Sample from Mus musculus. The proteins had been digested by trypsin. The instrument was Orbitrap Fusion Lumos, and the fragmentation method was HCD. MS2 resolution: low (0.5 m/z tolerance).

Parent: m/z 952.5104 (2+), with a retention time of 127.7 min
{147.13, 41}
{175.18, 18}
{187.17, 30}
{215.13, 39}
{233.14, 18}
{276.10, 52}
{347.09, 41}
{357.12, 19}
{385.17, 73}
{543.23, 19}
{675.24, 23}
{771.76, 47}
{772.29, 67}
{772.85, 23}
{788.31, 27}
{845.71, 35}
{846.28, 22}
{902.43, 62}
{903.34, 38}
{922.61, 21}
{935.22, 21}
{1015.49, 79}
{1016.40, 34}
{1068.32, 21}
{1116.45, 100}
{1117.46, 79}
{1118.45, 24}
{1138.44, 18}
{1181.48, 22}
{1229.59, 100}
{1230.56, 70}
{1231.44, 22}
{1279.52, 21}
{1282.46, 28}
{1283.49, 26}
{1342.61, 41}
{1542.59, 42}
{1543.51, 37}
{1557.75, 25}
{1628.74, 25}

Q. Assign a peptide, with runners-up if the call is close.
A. FQASQLLTLNC[Carbamidomethyl]GSVPLR
Estimated confidence: almost certain

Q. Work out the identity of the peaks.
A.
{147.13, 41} ?
{175.18, 18} y1
{187.17, 30} ?
{215.13, 39} ?
{233.14, 18} ?
{276.10, 52} b2
{347.09, 41} b3
{357.12, 19} ?
{385.17, 73} y3
{543.23, 19} ?
{675.24, 23} b6
{771.76, 47} ?
{772.29, 67} ?
{772.85, 23} ?
{788.31, 27} y7 or b7
{845.71, 35} ?
{846.28, 22} ?
{902.43, 62} y8
{903.34, 38} y8 isotope
{922.61, 21} ?
{935.22, 21} ?
{1015.49, 79} y9
{1016.40, 34} y9 isotope
{1068.32, 21} ?
{1116.45, 100} y10
{1117.46, 79} y10 isotope
{1118.45, 24} ?
{1138.44, 18} ?
{1181.48, 22} ?
{1229.59, 100} y11
{1230.56, 70} y11 isotope
{1231.44, 22} ?
{1279.52, 21} ?
{1282.46, 28} ?
{1283.49, 26} ?
{1342.61, 41} y12
{1542.59, 42} ?
{1543.51, 37} ?
{1557.75, 25} y14
{1628.74, 25} y15